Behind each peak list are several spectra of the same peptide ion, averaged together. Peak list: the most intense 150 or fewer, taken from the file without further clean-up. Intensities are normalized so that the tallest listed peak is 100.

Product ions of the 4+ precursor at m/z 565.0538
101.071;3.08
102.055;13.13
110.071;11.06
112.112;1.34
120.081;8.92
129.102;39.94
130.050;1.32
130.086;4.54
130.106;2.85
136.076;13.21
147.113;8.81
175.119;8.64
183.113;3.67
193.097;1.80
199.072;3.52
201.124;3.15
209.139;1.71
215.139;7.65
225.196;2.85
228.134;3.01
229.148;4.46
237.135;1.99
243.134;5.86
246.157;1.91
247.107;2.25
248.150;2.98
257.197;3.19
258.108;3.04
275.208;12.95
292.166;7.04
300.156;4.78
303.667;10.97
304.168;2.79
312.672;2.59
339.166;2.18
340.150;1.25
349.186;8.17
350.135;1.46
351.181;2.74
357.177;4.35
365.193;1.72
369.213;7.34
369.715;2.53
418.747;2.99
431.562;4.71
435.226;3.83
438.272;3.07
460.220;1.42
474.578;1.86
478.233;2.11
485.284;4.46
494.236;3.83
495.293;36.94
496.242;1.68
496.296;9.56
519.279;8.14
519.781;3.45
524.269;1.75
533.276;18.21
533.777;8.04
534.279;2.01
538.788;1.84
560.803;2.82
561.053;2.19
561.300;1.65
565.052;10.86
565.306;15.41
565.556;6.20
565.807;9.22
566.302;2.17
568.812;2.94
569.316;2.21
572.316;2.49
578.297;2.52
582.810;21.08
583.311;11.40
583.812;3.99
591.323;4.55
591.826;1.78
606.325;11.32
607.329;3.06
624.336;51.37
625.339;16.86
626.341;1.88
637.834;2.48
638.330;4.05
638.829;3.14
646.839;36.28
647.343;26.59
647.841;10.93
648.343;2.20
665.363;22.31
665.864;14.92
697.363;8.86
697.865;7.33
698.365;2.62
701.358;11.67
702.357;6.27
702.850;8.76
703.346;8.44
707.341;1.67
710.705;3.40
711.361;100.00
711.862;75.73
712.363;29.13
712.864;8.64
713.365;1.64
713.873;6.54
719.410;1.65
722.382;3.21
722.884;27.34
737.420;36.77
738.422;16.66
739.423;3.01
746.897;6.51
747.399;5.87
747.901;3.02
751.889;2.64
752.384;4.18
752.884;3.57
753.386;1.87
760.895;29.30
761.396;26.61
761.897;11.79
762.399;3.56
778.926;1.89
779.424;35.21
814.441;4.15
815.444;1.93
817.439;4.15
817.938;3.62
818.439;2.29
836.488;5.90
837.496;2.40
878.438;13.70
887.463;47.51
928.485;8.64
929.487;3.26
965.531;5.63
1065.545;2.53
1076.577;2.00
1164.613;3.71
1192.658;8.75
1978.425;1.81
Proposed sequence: SGRLASELNHVQEVLEGYKK
Chance of being right: 99%
Theoretical neutral mass: 2256.1862 Da | Intensity explained: 80% | Bonds covered: 15 of 19 | Order not fixed by the main ion series: S1-A5
What each peak is: 101.071 [imm Q]; 102.055 [imm E]; 110.071 [imm H]; 129.102 [y1-H2O]; 130.086 [y1-NH3]; 130.106 [y1-H2O 13C]; 136.076 [imm Y]; 147.113 [y1]; 209.139 [internal-HV-CO]; 215.139 [internal-EL-CO]; 228.134 [internal-LN]; 237.135 [internal-HV]; 243.134 [internal-EL]; 248.150 [y4++]; 257.197 [y2-H2O]; 258.108 [internal-QE]; 275.208 [y2]; 292.166 [internal-YK]; 300.156 [internal-LEG]; 303.667 [y5-H2O++]; 304.168 [y5-H2O++ 13C]; 312.672 [y5++]; 339.166 [internal-ELN-H2O]; 349.186 [internal-GYK]; 350.135 [internal-EGY]; 351.181 [b7++]; 357.177 [internal-ELN]; 365.193 [internal-LNH]; 369.213 [y6++]; 369.715 [y6++ 13C]; 418.747 [y7++]; 431.562 [b12+++]; 438.272 [y3]; 474.578 [b13+++]; 478.233 [internal-EGYK]; 485.284 [b5]; 494.236 [internal-ELNH]; 495.293 [y4]; 496.296 [y4 13C]; 524.269 [b10-H2O++]; 533.276 [b10++]; 533.777 [b10++ 13C]; 534.279 [b10++ 13C2]; 538.788 [y9-NH3++]; 560.803 [precursor-NH3++++]; 561.053 [precursor-NH3++++ 13C]; 561.300 [precursor-NH3++++ 13C2]; 565.052 [precursor++++]; 565.306 [precursor++++ 13C]; 565.556 [precursor++++ 13C2]; 565.807 [precursor++++ 13C3]; 572.316 [b6]; 582.810 [b11++]; 583.311 [b11++ 13C]; 583.812 [b11++ 13C2]; 606.325 [y5-H2O]; 607.329 [y5-H2O 13C]; 624.336 [y5]; 625.339 [y5 13C]; 626.341 [y5 13C2]; 637.834 [b12-H2O++]; 638.330 [b12-NH3++]; 638.829 [b12-NH3++ 13C]; 646.839 [b12++]; 647.343 [b12++ 13C]; 647.841 [b12++ 13C2]; 648.343 [b12++ 13C3]; 665.363 [y11++]; 665.864 [y11++ 13C]; 701.358 [b7]; 702.357 [b7 13C]; 702.850 [b13-NH3++]; 703.346 [b13-NH3++ 13C]; 711.361 [b13++]; 711.862 [b13++ 13C]; 712.363 [b13++ 13C2]; 712.864 [b13++ 13C3]; 719.410 [y6-H2O]; 722.382 [y12++]; 737.420 [y6]; 738.422 [y6 13C]; 739.423 [y6 13C2]; 751.889 [b14-H2O++]; 752.384 [b14-NH3++]; 752.884 [b14-NH3++ 13C]; 753.386 [b14-NH3++ 13C2]; 760.895 [b14++]; 761.396 [b14++ 13C]; 761.897 [b14++ 13C2]; 762.399 [b14++ 13C3]; 778.926 [y13++]; 814.441 [b8]; 815.444 [b8 13C]; 817.439 [b15++]; 817.938 [b15++ 13C]; 818.439 [b15++ 13C2]; 836.488 [y7]; 837.496 [y7 13C]; 928.485 [b9]; 929.487 [b9 13C]; 965.531 [y8]; 1065.545 [b10]; 1164.613 [b11]; 1192.658 [y10]

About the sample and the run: The sample under study is from Homo sapiens. For these spectra the fragmentation method was HCD.